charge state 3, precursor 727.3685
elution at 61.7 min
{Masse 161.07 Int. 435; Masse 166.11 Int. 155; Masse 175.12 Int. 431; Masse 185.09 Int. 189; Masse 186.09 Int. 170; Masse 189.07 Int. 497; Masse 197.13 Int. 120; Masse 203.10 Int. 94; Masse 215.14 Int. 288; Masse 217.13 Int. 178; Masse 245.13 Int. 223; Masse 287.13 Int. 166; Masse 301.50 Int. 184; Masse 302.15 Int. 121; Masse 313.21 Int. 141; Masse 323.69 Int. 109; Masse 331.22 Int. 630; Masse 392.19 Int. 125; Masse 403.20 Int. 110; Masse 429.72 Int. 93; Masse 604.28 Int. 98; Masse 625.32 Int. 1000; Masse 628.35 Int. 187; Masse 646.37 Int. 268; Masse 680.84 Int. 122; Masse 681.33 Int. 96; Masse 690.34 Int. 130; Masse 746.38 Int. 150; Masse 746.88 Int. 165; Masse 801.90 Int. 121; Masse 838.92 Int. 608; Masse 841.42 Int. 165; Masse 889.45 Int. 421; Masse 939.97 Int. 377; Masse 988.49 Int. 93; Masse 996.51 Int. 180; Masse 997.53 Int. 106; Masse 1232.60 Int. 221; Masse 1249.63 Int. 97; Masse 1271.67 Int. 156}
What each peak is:
y10++: 625.32
y2: 331.22
y14++: 838.92
b2: 189.07
a2: 161.07
y1: 175.12
y15++: 889.45
y16++: 939.97
LT internal: 215.14
y5: 646.37
PF internal: 245.13
y10-NH3: 1232.60
TT-H2O internal: 185.09
y5-H2O: 628.35
y17++: 996.51
PF-CO internal: 217.13
GQ internal: 186.09
TGQ internal: 287.13
y7-NH3: 841.42
y12++ isotope: 746.88
y2++: 166.11
y12++: 746.38
y2-H2O: 313.21
PFF internal: 392.19
y11-H2O++: 680.84
b3: 302.15
y13-NH3++: 801.90
LT-H2O internal: 197.13
b4: 403.20
y5++: 323.69
PFFPD internal: 604.28
y10: 1249.63
y11-NH3++: 681.33
TT internal: 203.10
y7++: 429.72
y8-NH3: 988.49
Candidate: GMLTTGQLEPFFPDLSDRR (prob. 0.99)
Mods: none | Cleavages seen: 10 of 18 | Order taken from the database: G1-M2, G6-Q7, L8-E9, P10-F12, P13-D14, L15-D17

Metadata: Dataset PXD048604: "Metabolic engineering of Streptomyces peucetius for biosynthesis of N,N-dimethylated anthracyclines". Origin (species): Streptomyces peucetius subsp. caesius. The digesting enzyme was trypsin. Precursors were fragmented using HCD; instrument: Q Exactive HF.